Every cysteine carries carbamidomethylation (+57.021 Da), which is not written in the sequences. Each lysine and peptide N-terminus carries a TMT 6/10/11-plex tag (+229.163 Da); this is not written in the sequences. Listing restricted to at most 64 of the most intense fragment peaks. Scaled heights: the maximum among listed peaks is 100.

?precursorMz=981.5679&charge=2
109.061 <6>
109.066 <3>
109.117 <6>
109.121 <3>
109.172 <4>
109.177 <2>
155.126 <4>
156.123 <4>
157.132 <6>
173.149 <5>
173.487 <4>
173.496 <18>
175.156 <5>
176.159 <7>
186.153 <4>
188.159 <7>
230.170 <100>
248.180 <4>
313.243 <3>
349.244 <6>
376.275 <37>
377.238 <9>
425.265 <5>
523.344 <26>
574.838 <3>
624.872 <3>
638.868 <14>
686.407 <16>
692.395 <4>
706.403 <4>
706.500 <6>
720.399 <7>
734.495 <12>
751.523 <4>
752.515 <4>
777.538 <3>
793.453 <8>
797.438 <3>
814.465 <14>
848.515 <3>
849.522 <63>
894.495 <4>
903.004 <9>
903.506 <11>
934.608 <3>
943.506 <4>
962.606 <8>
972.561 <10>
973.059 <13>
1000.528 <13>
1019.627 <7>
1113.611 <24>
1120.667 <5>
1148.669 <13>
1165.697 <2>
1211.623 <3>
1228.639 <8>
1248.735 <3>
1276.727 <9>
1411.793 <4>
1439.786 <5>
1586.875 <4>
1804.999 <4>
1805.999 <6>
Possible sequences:
1. FKDLGEQYFK, probability 99%
Mods: only the fixed ones
Formula: C85[13C]12H147N16[15N]3O23
Calculated monoisotopic mass: 1961.1231 Da
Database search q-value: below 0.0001
Order taken from the database: none
Explained peaks:
tag ion 230.17
b3 849.52
y1 376.28
y2 523.34
y7 1113.61
y3 686.41
y4 814.47
b7++ 638.87
y6 1000.53
b6 1148.67
precursor-NH3++ 973.06
b2 734.50
precursor-H2O++ 972.56
b7 1276.73
b1 377.24
y9++ 793.45
y8 1228.64
b4 962.61
b5 1019.63
b8++ 720.40
a1 349.24
a2 706.50
b8 1439.79
a8 1411.79
y5 943.51
y8-NH3 1211.62
b6++ 574.84
a4 934.61
a7 1248.74
y4-NH3 797.44

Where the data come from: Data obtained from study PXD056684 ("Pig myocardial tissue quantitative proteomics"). The sample was sourced from Sus scrofa domesticus. The sample: strain: Large White; material: myocardial tissue. Proteins were proteolysed with trypsin. The instrument was Orbitrap Fusion, and the fragmentation method was HCD.